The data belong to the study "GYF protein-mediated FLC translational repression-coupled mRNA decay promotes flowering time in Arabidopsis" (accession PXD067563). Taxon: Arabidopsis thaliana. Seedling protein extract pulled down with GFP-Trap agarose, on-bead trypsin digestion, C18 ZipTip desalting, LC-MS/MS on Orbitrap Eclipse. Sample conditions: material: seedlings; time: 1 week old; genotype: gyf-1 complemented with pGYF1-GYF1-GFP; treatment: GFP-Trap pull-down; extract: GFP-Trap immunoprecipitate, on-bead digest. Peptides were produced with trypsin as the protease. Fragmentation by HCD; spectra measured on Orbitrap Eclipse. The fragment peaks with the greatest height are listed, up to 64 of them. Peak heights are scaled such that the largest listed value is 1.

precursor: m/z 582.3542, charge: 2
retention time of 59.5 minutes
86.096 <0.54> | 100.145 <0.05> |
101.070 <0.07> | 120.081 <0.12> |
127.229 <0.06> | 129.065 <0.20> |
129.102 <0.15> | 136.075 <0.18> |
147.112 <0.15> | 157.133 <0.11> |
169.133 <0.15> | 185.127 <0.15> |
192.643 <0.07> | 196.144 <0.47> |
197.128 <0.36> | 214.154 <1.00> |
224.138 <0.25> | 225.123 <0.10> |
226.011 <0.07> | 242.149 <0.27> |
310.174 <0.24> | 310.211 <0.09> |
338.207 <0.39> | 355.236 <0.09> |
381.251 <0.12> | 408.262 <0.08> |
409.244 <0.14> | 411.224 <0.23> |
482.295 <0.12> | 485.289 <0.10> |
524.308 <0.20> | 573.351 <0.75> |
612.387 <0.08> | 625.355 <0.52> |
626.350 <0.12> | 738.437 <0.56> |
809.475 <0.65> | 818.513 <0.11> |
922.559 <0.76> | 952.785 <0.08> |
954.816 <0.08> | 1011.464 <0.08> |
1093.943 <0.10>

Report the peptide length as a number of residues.
A total of 10 residues.

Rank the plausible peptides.
QILALTLTYK
Estimated confidence: 0.99

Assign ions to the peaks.
* 86.096 = L/I immonium
* 101.070 = a1
* 129.102 = y1-H2O
* 136.075 = Y immonium
* 147.112 = y1
* 157.133 = internal-LA-CO
* 185.127 = internal-LA
* 214.154 = a2
* 224.138 = b2-H2O
* 225.123 = b2-NH3
* 242.149 = b2
* 310.174 = y2
* 338.207 = b3-NH3
* 355.236 = b3
* 408.262 = b4-H2O
* 409.244 = b4-NH3
* 411.224 = y3
* 524.308 = y4
* 573.351 = parent-H2O^2
* 625.355 = y5
* 738.437 = y6
* 809.475 = y7
* 922.559 = y8

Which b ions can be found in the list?
b2 and b3.

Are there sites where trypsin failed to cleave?
No site was missed.

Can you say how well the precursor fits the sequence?
That is an error of -2.0 ppm, since the calculated m/z is 582.3554.

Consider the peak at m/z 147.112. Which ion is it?
mz=147.112; ion=y1; description=the last residue (K), charge 1+